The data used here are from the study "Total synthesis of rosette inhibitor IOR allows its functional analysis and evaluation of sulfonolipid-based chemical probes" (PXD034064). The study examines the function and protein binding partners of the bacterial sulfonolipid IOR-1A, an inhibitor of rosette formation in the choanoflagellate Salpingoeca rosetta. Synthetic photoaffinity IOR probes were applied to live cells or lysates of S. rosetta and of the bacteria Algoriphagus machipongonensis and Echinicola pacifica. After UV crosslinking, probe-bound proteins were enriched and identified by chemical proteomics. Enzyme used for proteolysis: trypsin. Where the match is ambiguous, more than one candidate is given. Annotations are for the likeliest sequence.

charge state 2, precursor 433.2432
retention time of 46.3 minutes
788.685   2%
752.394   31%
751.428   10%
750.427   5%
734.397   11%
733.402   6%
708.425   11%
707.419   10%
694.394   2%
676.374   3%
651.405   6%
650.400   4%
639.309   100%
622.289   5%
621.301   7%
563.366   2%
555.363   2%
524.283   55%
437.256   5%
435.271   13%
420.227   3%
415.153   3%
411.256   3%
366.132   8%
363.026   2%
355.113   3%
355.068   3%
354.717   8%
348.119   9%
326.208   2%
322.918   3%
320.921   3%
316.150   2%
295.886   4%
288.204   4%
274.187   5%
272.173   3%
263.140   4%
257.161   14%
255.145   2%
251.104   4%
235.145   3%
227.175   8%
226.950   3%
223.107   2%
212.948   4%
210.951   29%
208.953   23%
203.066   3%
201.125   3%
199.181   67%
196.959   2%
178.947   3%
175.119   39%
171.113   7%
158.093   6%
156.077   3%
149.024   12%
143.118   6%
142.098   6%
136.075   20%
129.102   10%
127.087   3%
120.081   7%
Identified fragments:
175.119,y1 +R
274.187,y2 +V
437.256,y3 +Y
524.283,y4 +S
639.309,y5 +D
752.394,y6 +L
227.175,b2 +LL
158.093,y1-NH3
257.161,y2-NH3
420.227,y3-NH3
621.301,y5-H2O
622.289,y5-NH3
199.181,a2
203.066,int DS
223.107,int SY-CO
235.145,int YV-CO
251.104,int SY
263.140,int YV
316.150,int LDS
348.119,int DSY-H2O
366.132,int DSY
136.075,imm. Y
Likeliest peptide: LLDSYVR (99%)
Monoisotopic mass: 864.4705 Da; Mass error: +1.5 ppm; Explained intensity: 61%; Cleavages seen: 6 of 6; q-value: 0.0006; Species: Salpingoeca rosetta; Residues whose order the peaks leave open: none